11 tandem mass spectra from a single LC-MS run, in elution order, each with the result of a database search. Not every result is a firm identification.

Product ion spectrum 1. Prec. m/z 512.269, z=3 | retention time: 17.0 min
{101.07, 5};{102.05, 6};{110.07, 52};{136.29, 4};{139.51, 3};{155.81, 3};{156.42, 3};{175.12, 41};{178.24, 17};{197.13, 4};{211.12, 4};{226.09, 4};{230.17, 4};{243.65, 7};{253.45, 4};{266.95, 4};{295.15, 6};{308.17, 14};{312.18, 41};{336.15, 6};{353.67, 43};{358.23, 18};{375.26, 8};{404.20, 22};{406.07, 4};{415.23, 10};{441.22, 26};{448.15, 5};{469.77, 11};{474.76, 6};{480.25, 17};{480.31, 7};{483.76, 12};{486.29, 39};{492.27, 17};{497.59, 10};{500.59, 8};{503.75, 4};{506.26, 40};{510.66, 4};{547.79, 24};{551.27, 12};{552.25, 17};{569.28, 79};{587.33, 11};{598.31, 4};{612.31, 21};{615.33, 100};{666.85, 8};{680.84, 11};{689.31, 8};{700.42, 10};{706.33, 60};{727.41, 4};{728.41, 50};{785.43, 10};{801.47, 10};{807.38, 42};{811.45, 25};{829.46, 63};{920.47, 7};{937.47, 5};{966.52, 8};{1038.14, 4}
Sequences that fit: no confident match

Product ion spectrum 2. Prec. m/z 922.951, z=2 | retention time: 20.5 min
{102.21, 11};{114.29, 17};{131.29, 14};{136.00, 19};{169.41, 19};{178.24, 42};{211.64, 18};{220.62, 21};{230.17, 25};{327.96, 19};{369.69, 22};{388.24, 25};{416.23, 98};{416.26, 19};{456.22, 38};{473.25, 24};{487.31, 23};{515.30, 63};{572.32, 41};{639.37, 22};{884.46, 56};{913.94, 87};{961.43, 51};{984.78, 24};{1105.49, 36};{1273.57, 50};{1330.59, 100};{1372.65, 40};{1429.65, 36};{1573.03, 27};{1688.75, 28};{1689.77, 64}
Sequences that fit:
1) [TMT6plex]-GEVGPAGSP[Oxidation]GSSGSP[Oxidation]GQR - 35%
2) none of these - 65%
Fragment ions:
  230.17 cleaved tag
  388.24 a2
  416.23 b2
  456.22 y4-NH3
  473.25 y4
  487.31 a3
  515.30 b3
  572.32 b4
  884.46 b8
  913.94 precursor-H2O^2+
  961.43 y10
  1105.49 y12
  1273.57 y14
  1330.59 y15
  1372.65 b14
  1429.65 y16

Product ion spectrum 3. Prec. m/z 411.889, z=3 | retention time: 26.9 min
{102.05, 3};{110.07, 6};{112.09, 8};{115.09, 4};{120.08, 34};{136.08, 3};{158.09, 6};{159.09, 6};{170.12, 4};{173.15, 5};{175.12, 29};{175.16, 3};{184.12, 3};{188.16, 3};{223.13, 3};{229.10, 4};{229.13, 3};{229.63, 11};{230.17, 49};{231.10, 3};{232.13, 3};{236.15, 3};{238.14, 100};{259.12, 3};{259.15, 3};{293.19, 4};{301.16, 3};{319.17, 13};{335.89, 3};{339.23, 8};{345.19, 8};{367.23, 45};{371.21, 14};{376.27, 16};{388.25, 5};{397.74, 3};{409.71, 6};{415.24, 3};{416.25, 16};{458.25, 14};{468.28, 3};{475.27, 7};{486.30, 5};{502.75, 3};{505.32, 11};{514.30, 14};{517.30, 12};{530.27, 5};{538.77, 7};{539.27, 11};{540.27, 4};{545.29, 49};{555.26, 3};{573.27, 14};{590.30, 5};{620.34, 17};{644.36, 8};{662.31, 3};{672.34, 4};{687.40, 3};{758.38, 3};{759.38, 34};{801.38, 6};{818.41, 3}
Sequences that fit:
1) [TMT6plex]-WEVDSGRR - 99%
Bonds covered: 5 of 7
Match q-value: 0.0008
Termini: one end was not made by the enzyme
Fragment ions:
  102.05 Imm-E
  112.09 Imm-R-NH3
  158.09 y1-NH3
  159.09 Imm-W
  175.12 y1
  229.13 y4-H2O^2+
  229.63 y4-NH3^2+
  230.17 cleaved tag
  238.14 y4^2+
  301.16 internal SGR
  345.19 y6^2+
  371.21 y3-NH3
  388.25 a1
  409.71 y7^2+
  416.25 b1
  458.25 y4-NH3
  475.27 y4
  517.30 a2
  545.29 b2
  573.27 y5-NH3
  590.30 y5
  644.36 b3
  672.34 y6-NH3
  759.38 b4
  801.38 y7-NH3
  818.41 y7

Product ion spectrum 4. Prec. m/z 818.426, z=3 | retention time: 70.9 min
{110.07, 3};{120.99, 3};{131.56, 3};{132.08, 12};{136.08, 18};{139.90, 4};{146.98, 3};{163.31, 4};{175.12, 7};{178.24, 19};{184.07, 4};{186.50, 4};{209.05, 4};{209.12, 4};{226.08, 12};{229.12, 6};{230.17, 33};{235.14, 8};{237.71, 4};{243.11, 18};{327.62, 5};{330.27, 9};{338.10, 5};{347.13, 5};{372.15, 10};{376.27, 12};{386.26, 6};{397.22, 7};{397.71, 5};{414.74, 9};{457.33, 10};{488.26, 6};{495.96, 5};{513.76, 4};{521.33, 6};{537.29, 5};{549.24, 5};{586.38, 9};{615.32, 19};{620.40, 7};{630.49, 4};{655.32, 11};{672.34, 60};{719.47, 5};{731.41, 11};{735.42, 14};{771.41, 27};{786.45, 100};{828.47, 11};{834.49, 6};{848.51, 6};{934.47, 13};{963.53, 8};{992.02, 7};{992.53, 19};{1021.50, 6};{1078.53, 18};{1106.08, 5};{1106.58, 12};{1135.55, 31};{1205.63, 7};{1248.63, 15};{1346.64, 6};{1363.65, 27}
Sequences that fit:
1) NQEVK[TMT6plex]YVDLGGSYVGPTQNR - 99%
Bonds covered: 14 of 19
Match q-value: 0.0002
Fragment ions:
  136.08 Imm-Y
  175.12 y1
  226.08 b2-NH3
  229.12 internal EV
  230.17 cleaved tag
  243.11 b2
  372.15 b3
  414.74 b5^2+
  457.33 internal VK[TMT6plex]
  521.33 internal K[TMT6plex]Y
  537.29 b7-NH3^2+
  586.38 internal EVK[TMT6plex]
  615.32 y5
  620.40 internal VK[TMT6plex]Y
  655.32 y6-NH3
  672.34 y6
  719.47 internal VK[TMT6plex]YV
  735.42 internal K[TMT6plex]YVD
  771.41 y7
  828.47 b5
  934.47 y8
  992.02 y16^2+
  1021.50 y9
  1078.53 y10
  1106.08 y18^2+
  1106.58 y18^2+ iso1
  1135.55 y11
  1205.63 b8
  1248.63 y12
  1346.64 y13-NH3
  1363.65 y13

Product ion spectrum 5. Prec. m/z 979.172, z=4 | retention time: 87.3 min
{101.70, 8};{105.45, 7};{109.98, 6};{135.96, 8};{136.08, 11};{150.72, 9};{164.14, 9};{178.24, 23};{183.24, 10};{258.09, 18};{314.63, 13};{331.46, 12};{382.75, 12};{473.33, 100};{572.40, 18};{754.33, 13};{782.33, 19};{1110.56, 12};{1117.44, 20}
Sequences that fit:
1) [TMT6plex]-C[Carbamidomethyl]GDGYYGDSTAGTSSDC[Carbamidomethyl]QPC[Carbamidomethyl]PC[Carbamidomethyl]PGGSSC[Carbamidomethyl]AVVPK[TMT6plex] at M+1 - 60%
2) none of these - 40%
Fragment ions:
  136.08 Imm-Y
  258.09 internal PC[Carbamidomethyl]
  473.33 y2
  572.40 y3
  782.33 b5
  1117.44 b8

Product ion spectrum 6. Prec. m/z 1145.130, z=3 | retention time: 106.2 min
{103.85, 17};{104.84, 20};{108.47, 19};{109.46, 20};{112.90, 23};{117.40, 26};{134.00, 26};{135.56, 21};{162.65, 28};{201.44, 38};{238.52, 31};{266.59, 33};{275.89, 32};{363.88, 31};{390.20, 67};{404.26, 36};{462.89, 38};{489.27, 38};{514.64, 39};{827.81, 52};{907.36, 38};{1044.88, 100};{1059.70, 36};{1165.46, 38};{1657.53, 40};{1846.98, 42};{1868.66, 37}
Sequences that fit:
1) [TMT6plex]-C[Carbamidomethyl]VPQWAVC[Carbamidomethyl]N[Deamidated]GFDDC[Carbamidomethyl]RDNSDEQGC[Carbamidomethyl]EER - 60%
2) none of these - 40%
Fragment ions:
  390.20 b1
  489.27 b2
  827.81 y13^2+
  907.36 y7
  1044.88 y17^2+

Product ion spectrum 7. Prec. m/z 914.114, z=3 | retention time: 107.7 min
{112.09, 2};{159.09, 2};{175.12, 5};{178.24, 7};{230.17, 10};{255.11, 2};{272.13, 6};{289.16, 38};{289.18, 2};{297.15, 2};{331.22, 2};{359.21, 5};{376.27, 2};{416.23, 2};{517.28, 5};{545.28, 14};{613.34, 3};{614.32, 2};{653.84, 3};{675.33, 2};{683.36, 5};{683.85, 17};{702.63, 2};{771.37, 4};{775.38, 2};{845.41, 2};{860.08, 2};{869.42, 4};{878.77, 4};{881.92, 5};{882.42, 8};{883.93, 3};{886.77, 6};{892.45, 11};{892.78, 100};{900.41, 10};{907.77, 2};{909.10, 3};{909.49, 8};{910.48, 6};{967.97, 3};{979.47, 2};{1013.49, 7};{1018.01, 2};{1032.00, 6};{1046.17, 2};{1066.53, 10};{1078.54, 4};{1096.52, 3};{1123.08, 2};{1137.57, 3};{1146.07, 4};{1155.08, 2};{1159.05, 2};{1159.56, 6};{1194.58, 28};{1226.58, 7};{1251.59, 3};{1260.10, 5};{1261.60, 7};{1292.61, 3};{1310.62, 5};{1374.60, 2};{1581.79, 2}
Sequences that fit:
1) [TMT6plex]-EGEPEELM[Oxidation]VDNWRPAQPLN[Deamidated]NR - 98%
Bonds covered: 11 of 20
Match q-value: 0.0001
Fragment ions:
  112.09 Imm-R-NH3
  159.09 Imm-W
  175.12 y1
  230.17 cleaved tag
  272.13 y2-NH3
  289.16 y2
  297.15 internal PAQ
  331.22 a1
  359.21 b1
  416.23 b2
  545.28 b3
  614.32 y5
  675.33 y11-NH3^2+
  683.85 y11^2+
  771.37 b5
  892.78 precursor-CH4SO^3+
  900.41 b6
  910.48 y8
  1013.49 b7
  1096.52 b8-CH4SO
  1226.58 b19^2+
  1310.62 b10-CH4SO

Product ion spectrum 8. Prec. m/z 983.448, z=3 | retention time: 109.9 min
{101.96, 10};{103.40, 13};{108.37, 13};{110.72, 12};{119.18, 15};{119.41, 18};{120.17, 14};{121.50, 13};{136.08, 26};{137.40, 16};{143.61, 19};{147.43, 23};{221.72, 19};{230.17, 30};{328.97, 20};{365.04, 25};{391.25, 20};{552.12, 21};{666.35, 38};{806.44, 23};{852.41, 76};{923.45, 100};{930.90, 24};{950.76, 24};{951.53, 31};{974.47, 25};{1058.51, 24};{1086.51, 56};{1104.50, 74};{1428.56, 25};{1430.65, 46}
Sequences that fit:
1) [TMT6plex]-C[Carbamidomethyl]LYGEAYPSC[Carbamidomethyl]SPGTAPTAEEELC[Carbamidomethyl]R at M+1 - 90%
Bonds covered: 5 of 23
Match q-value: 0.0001
Fragment ions:
  136.08 Imm-Y
  230.17 cleaved tag
  666.35 b3
  852.41 b5
  923.45 b6
  1058.51 a7
  1086.51 b7
  1104.50 y9

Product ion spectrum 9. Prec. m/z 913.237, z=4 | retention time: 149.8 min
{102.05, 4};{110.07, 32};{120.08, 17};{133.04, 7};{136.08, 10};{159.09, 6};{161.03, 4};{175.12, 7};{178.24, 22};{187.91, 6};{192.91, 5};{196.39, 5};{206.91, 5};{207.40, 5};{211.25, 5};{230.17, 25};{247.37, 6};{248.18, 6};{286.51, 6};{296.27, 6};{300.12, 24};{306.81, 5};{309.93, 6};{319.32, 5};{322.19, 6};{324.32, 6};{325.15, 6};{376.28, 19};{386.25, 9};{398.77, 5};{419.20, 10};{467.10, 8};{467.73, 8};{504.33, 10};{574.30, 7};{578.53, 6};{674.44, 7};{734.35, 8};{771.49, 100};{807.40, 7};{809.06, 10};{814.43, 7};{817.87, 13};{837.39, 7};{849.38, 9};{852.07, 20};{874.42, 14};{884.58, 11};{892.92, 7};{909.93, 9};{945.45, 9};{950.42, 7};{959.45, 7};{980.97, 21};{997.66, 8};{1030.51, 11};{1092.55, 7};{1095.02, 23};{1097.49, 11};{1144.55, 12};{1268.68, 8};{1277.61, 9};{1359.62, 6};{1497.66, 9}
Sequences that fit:
1) [TMT6plex]-SQSSN[Deamidated]DTFPTAMHIAAAVEVHEVLLPGLQK[TMT6plex] - 85%
2) [TMT6plex]-SQ[Deamidated]SSNDTFPTAMHIAAAVEVHEVLLPGLQK[TMT6plex] - 15%
Bonds covered: 21 of 29
Fragment ions under the best match:
  102.05 Imm-E
  110.07 Imm-H
  120.08 Imm-F
  230.17 cleaved tag
  322.19 internal HIA
  376.28 y1
  386.25 y5^2+
  504.33 y2
  674.44 y4
  734.35 b5
  771.49 y5
  809.06 b21^3+
  817.87 b13^2+
  849.38 b6
  852.07 b22^3+
  874.42 b14^2+
  884.58 y6
  909.93 b15^2+
  945.45 b16^2+
  950.42 b7
  980.97 b17^2+
  997.66 y7
  1030.51 b18^2+
  1095.02 b19^2+
  1097.49 b8
  1144.55 b20^2+
  1277.61 b22^2+
  1497.66 b12

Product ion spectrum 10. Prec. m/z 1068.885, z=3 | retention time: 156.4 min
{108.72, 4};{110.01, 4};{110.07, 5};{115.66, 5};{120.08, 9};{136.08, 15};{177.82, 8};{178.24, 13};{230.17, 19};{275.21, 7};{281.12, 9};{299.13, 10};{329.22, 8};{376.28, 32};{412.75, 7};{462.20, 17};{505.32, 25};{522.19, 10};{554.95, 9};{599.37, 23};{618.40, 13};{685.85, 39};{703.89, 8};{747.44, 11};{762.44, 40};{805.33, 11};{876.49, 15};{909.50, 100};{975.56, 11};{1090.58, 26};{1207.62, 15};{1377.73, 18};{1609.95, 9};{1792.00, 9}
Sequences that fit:
1) [TMT6plex]-IQQYFPSNYVEDISTVDVEELEK[TMT6plex] at M+1 - 99%
Bonds covered: 12 of 22
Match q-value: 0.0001
Fragment ions:
  120.08 Imm-F
  136.08 Imm-Y
  230.17 cleaved tag
  281.12 internal PSN-H2O
  299.13 internal PSN
  376.28 y1
  462.20 internal PSNY
  505.32 y2
  599.37 b3
  618.40 y3
  747.44 y4
  762.44 b4
  876.49 y5
  909.50 b5
  975.56 y6
  1090.58 y7
  1207.62 b8
  1377.73 y10

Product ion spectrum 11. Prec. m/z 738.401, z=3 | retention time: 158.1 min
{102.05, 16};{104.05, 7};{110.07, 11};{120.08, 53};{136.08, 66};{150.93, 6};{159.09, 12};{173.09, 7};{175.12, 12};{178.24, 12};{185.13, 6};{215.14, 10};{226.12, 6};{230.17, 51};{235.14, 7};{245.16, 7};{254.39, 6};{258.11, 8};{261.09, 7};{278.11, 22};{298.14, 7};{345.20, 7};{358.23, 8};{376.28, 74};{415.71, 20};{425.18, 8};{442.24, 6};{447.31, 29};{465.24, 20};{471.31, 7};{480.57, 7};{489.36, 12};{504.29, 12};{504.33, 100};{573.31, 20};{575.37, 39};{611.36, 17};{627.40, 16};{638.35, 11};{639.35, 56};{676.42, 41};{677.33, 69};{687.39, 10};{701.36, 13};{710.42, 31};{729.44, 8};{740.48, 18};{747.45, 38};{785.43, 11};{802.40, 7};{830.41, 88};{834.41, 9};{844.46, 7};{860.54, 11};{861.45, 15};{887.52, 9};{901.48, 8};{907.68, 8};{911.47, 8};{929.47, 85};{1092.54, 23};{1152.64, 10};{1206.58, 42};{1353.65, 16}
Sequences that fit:
1) [TMT6plex]-DIN[Deamidated]QEVYNFLATAGAK[TMT6plex] - 98%
Bonds covered: 14 of 15
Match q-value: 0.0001
Fragment ions:
  102.05 Imm-E
  120.08 Imm-F
  136.08 Imm-Y
  173.09 internal AT
  185.13 internal LA
  230.17 cleaved tag
  258.11 internal QE
  278.11 internal YN
  345.20 b1
  376.28 y1
  425.18 internal YNF
  447.31 y2
  504.33 y3
  573.31 b3
  575.37 y4
  676.42 y5
  701.36 b4
  729.44 y6-H2O
  747.45 y6
  830.41 b5
  860.54 y7
  901.48 a6
  911.47 b6-H2O
  929.47 b6
  1092.54 b7
  1206.58 b8
  1353.65 b9

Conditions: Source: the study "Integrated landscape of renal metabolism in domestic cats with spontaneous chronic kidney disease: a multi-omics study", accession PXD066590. Source species: Felis catus. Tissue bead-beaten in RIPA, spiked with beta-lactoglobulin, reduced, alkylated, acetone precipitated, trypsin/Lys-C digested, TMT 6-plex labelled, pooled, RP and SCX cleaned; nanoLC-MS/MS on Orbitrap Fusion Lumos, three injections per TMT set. Experimental condition: material: kidney cortex. Enzyme: trypsin. Instrument for these spectra: Orbitrap Fusion Lumos.